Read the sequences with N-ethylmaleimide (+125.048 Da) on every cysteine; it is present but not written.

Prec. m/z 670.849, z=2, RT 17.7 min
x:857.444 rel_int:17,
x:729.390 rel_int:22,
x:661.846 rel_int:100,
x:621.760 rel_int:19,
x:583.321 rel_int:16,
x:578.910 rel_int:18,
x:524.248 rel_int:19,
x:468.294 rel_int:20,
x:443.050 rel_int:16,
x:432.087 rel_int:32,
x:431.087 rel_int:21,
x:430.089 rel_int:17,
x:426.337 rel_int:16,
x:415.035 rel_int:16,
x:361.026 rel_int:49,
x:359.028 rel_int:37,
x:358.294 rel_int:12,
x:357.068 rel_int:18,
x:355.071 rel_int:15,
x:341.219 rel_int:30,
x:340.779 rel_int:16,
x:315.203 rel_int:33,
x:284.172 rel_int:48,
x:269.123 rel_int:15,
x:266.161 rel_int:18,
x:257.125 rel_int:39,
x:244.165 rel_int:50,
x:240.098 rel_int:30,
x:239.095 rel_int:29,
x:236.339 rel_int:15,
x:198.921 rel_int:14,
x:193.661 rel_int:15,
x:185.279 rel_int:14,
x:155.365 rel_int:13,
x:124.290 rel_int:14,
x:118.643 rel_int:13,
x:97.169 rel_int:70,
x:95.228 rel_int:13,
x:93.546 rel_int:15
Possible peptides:
* QQVQQQQQTPK [highly likely, 90%]
Monoisotopic mass: 1339.6844 Da; Cleavages seen: 4 of 10; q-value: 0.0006; Species: Drosophila melanogaster; Neutral mass: 1339.683 Da
Annotated peaks: b2-NH3 at 240.10, y2 at 244.17, b2 at 257.13, y5-H2O at 583.32, parent-H2O++ at 661.85, y6 at 729.39, y7 at 857.44

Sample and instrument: Taxonomy: Drosophila melanogaster. Experimental condition: strain: S2R+; material: cells; genotype: control knockdown (lacZ dsRNA). The proteins underwent trypsin digestion. Mass spectrometer: Q Exactive Plus. Fragmentation method: HCD.